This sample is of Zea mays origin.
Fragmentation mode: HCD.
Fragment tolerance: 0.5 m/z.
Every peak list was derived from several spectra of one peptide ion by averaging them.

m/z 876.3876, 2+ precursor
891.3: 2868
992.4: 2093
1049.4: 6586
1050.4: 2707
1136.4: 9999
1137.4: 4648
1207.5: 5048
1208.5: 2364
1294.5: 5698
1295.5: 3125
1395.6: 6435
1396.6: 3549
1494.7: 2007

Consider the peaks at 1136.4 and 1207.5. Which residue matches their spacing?
The difference is 71.1, which corresponds to alanine (A), residue mass 71.0.

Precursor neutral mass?
First m/z − 1.00728, then × 2: 1750.761 Da.

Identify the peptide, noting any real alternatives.
EQVTSASGTEGAQTDDR (0.99)

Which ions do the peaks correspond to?
1136.4 → y11+
1049.4 → y10+
1395.6 → y14+
1294.5 → y13+
1207.5 → y12+
1137.4 → y11+ isotope
1396.6 → y14+ isotope
1295.5 → y13+ isotope
891.3 → y8+
1050.4 → y10+ isotope
1208.5 → y12+ isotope
992.4 → y9+
1494.7 → y15+